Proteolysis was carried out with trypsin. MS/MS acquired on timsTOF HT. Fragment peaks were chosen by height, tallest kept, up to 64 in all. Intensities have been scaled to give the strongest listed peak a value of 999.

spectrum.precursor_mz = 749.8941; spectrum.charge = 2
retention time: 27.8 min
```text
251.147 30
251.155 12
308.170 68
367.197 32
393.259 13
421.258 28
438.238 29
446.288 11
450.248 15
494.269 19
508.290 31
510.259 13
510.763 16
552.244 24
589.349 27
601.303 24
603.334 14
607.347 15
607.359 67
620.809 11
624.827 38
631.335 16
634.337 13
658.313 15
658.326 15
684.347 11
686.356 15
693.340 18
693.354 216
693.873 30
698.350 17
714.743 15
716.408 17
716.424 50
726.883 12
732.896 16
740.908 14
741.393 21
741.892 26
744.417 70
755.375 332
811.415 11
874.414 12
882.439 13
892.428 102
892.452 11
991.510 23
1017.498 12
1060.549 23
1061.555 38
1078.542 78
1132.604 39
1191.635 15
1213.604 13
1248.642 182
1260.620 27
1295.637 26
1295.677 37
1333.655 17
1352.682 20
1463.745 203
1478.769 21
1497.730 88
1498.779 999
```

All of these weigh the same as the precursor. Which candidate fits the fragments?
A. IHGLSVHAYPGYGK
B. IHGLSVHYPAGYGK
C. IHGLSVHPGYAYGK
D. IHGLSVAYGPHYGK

C
Ion types: b and y; matched: 19 for A, 18 for B, 22 for C and 18 for D.

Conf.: very high
Fragment annotation: 1498.779 precursor, 755.375 y7, 693.354 y13^2+, 1248.642 y12, 892.428 y8, 1078.542 y10, 744.417 b7, 308.170 b3, 607.359 b6, 716.424 a7, 1132.604 b11, 624.827 y12^2+, 1061.555 b10, 367.197 y3, 508.290 b5, 251.147 b2, 438.238 y4, 421.258 b4, 589.349 b6-18, 741.892 precursor-17^2+ 13C, 1295.637 b12, 552.244 int PGYAY, 601.303 y5, 991.510 y9, 741.393 precursor-17^2+, 1352.682 b13, 658.326 y6, 1191.635 y11, 684.347 y13-18^2+